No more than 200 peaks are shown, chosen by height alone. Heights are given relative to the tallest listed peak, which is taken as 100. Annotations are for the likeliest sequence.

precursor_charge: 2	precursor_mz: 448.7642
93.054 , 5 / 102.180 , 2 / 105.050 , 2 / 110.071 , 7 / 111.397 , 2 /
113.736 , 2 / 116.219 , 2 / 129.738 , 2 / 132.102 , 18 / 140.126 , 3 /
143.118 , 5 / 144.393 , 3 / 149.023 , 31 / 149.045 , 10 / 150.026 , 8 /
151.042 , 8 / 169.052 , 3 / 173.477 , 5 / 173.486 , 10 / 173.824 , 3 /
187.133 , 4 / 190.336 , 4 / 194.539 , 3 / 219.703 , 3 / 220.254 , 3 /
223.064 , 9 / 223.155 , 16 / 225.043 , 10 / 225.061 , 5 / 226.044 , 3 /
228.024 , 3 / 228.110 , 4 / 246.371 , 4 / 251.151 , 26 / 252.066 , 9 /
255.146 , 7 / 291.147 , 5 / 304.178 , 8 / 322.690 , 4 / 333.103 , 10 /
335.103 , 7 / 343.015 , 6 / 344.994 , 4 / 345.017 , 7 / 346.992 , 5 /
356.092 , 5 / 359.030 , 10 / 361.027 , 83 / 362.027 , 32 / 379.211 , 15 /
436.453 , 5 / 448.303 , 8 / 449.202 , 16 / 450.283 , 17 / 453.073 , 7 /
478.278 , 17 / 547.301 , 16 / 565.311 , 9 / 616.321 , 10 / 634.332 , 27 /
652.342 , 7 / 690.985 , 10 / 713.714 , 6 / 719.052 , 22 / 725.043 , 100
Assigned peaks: 132.102 y1+, 251.151 b2+, 379.211 b4+, 478.278 b5+, 565.311 b6+, 652.342 b7+, 304.178 b3-H2O+, 547.301 b6-H2O+, 634.332 b7-H2O+, 223.155 a2+, 450.283 a5+, 110.071 immonium H
Best hit: HLAGVSSIL
Confidence: very high
Competing matches: -
Modifications: none | Chemical formula: C40H69N11O12 | Precursor mass error: +1.3 ppm | Explained intensity: 25% | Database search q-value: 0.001 | Taxon: Homo sapiens | Measured neutral mass: 895.514 Da | Order not fixed by the main ion series: H1-L2, A3-G4

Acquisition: Organism(s): Homo sapiens. The peptides were measured without protease digestion. Data acquired on Orbitrap Fusion.